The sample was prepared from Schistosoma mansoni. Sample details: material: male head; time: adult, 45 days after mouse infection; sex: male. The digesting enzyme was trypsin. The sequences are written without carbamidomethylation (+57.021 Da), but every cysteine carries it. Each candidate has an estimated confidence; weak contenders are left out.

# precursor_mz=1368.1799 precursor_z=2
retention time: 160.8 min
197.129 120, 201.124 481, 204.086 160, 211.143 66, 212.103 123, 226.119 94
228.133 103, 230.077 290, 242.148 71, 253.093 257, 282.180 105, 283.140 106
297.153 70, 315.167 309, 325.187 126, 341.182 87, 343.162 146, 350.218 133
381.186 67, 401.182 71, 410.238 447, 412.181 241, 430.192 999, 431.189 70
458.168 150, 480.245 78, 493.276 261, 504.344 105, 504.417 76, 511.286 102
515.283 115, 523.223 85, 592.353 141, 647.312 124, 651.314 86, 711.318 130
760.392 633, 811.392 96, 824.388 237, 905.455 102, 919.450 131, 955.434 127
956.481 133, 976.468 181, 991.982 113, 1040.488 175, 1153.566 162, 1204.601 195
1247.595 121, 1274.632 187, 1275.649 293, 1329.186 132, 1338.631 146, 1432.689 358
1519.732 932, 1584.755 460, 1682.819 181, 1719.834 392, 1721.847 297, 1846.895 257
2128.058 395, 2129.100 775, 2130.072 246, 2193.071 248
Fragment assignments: 523.223 -> y_4 | 711.318 -> y_6 | 824.388 -> y_7 | 1040.488 -> y_9 | 1153.566 -> y_10 | 1338.631 -> y_12 | 1682.819 -> y_16 | 2193.071 -> y_21 | 201.124 -> b_2 | 315.167 -> b_3 | 430.192 -> b_4 | 647.312 -> y_6-CH4SO | 760.392 -> y_7-CH4SO | 976.468 -> y_9-CH4SO | 1274.632 -> y_12-CH4SO | 1519.732 -> y_15-CH4SO | 297.153 -> b_3-H2O | 412.181 -> b_4-H2O | 282.180 -> internal IPA | 343.162 -> internal IND | 410.238 -> internal PAIQ | 511.286 -> internal PAIQT
Leading candidate: SINDIPAIQTVSSAANLTDITSSNM(ox)R (confidence 90%)
Modified residues: oxidation on M25 | Monoisotopic mass: 2734.3443 Da | Precursor mass error: +0.3 ppm | Matched intensity: 45% | Cleavages seen: 11 of 25